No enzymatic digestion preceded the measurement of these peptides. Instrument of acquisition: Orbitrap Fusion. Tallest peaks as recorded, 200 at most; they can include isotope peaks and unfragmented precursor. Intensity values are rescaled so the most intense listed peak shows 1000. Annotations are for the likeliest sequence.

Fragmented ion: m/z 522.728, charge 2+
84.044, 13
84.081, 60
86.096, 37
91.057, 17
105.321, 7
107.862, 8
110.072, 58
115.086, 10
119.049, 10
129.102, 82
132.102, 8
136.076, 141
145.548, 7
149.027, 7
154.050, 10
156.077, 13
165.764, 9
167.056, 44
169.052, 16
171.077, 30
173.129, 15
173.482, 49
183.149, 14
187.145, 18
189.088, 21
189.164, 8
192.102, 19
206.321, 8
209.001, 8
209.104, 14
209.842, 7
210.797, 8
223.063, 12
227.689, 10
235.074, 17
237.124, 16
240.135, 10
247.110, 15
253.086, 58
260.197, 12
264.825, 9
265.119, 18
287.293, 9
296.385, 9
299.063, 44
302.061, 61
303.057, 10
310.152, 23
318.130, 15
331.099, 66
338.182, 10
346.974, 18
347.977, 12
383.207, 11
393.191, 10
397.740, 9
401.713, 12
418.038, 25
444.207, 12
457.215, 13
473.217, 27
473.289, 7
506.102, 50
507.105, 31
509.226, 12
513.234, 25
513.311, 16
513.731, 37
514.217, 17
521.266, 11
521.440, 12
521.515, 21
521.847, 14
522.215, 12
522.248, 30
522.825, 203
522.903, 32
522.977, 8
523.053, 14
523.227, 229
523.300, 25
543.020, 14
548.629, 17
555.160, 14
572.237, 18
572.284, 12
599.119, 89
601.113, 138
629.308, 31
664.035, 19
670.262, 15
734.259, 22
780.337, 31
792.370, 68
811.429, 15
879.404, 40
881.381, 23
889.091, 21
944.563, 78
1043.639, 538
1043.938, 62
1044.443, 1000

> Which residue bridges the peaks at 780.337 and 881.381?
The distance between the peaks is 101.044, which fits the residue mass of threonine (T), 101.048.

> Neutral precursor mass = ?
By the relation M = (m/z − 1.00728) × 2, M is 1043.441 Da.

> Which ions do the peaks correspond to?
m/z 110.072: imm(H)
m/z 136.076: imm(Y)
m/z 189.088: y2-CH4SO
m/z 235.074: y2-H2O
m/z 237.124: a2
m/z 247.110: b2-H2O
m/z 253.086: y2
m/z 265.119: b2
m/z 473.217: b4
m/z 513.731: prec-H2O^2
m/z 514.217: prec-NH3^2
m/z 572.237: y5
m/z 572.284: b5
m/z 629.308: b6
m/z 780.337: y7
m/z 792.370: b7
m/z 879.404: b8
m/z 881.381: y8
m/z 1044.443: prec

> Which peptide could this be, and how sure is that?
YTAHVGYSM[Oxidation]
How sure: 0.99

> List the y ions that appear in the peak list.
y2, y5, y7 and y8.

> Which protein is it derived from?
Homeobox protein MSX-1 (MSX1, P28360), residues 291 to 299.

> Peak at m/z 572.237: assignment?
The ion observed at m/z 572.237 is y5. It represents the last 5 residues (VGYSM), charge 1+.